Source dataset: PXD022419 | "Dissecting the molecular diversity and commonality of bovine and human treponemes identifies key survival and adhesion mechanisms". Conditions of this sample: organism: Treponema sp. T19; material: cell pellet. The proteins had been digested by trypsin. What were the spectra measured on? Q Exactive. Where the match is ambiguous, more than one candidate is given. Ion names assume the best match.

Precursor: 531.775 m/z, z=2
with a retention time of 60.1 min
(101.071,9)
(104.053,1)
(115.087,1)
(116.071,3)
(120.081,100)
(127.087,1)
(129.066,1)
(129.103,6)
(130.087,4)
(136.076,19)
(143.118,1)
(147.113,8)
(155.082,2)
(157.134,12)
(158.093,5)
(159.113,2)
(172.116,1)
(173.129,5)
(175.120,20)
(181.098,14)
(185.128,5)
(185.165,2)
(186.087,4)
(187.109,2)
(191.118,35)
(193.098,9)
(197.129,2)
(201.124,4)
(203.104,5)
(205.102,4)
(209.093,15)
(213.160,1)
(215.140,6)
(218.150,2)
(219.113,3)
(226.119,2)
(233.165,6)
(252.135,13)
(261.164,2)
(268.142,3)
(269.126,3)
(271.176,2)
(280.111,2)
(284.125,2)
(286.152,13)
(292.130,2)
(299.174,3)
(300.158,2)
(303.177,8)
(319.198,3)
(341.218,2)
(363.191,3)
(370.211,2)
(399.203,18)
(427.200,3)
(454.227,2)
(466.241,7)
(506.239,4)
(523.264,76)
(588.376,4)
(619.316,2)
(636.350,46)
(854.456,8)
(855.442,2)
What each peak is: 175.120 (y1+ +R); 303.177 (y2+ +Q); 466.241 (y3+ +Y); 523.264 (y4+ +G); 636.350 (y5+ +L); 854.456 (y7+ +AF); 209.093 (b2+ +[-17.0265]-QP); 427.200 (b4+ +AF); 158.093 (y1-NH3+); 286.152 (y2-NH3+); 506.239 (y4-NH3+); 619.316 (y5-NH3+); 181.098 (a2+); 252.135 (a3+); 399.203 (a4+); 191.118 (internal AF-CO); 219.113 (internal AF); 292.130 (internal YQ); 101.071 (Imm-Q); 120.081 (Imm-F); 136.076 (Imm-Y)
Match: [-17.0265]-QPAFLGYQR - 0.99
Mods: cyclisation to pyroglutamate on the N-terminus
Chemical formula: C50H71N13O13
Theoretical neutral mass: 1061.5294 Da
Cleavages seen: 6 of 8
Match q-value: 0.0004
From protein: Uncharacterized protein (HMPREF9195_01290, A0AA87TF21)
Precursor neutral mass: 1061.535 Da